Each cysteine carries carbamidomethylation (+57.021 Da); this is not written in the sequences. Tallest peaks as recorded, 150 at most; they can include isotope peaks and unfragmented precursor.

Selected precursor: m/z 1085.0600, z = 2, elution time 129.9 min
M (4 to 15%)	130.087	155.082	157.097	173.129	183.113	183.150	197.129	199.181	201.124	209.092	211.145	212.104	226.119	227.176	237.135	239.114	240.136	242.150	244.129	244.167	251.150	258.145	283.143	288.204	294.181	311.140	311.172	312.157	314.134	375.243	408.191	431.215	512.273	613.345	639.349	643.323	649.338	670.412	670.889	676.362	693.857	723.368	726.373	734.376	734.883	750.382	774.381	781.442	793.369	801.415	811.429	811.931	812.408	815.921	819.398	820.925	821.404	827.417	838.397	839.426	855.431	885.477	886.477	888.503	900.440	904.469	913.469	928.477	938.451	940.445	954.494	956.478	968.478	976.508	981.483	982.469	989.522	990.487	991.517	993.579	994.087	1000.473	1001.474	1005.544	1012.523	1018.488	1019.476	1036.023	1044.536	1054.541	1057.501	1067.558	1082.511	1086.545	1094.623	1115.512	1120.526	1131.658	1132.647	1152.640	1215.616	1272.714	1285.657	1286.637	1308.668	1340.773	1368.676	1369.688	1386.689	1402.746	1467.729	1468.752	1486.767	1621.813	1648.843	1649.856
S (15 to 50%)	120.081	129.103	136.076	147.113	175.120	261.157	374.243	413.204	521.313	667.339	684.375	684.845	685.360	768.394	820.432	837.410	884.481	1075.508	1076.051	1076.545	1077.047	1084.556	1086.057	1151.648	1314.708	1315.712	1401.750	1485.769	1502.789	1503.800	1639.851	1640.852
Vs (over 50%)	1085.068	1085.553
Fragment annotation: 120.081 imm(F), 129.103 y1-H2O, 130.087 y1-NH3, 136.076 imm(Y), 147.113 y1, 155.082 internal GP, 173.129 a2, 183.113 b2-H2O, 183.150 internal PI-CO, 201.124 b2, 211.145 internal PI, 237.135 internal VH, 239.114 internal HT, 244.129 y2-NH3, 261.157 y2, 283.143 internal YF-CO, 311.140 internal YF, 312.157 b3-H2O, 374.243 y3, 413.204 b4-H2O, 431.215 b4, 512.273 b5-H2O, 521.313 y4, 639.349 a6, 643.323 b12 2+, 649.338 b6-H2O, 667.339 b6, 684.375 y5, 684.845 b13-H2O 2+, 693.857 b13 2+, 734.376 b14-H2O 2+, 734.883 b14-H2O 2+ isotope, 750.382 b7-H2O, 768.394 b7, 811.429 y14-H2O 2+, 811.931 y14-H2O 2+ isotope, 815.921 b15-H2O 2+, 820.432 y14 2+, 837.410 b8-H2O, 855.431 b8, 884.481 y7, 885.477 y7 isotope, 886.477 y7 2nd isotope, 976.508 y17-NH3 2+, 990.487 a9, 1000.473 b9-H2O, 1001.474 b9-H2O isotope, 1018.488 b9, 1057.501 b10-H2O, 1075.508 b10, 1076.051 precursor-H2O 2+, 1076.545 precursor-NH3 2+, 1077.047 precursor-NH3 2+ isotope, 1085.068 precursor 2+, 1094.623 y9, 1151.648 y10, 1285.657 b12, 1314.708 y11, 1315.712 y11 isotope, 1368.676 b13-H2O, 1369.688 b13-H2O isotope, 1386.689 b13, 1401.750 y12, 1402.746 y12 isotope, 1467.729 b14-H2O, 1485.769 b14, 1486.767 b14 isotope, 1502.789 y13, 1503.800 y13 isotope, 1621.813 y14-H2O, 1639.851 y14, 1640.852 y14 isotope, 1648.843 b15, 1649.856 b15 isotope
Call: VTETVHTSYGPITVYFLNK
Probability correct: 99%
Alternatives: none
Modified residues: none; Formula: C101H153N23O30; Monoisotopic mass: 2168.1154 Da; Error: -4.6 ppm; Backbone bonds with an ion: 15 of 18; Species: Homo sapiens; Observed mass: 2168.105 Da; Order not shown by the fragments: V1-T2, E3-T4, P11-I12

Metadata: This one is from Homo sapiens. Sample conditions: run type: fraction series; strain: HEK293; material: cells; dose: 250 µg peptide; fraction: 06. Protease: trypsin. Fragmentation = HCD.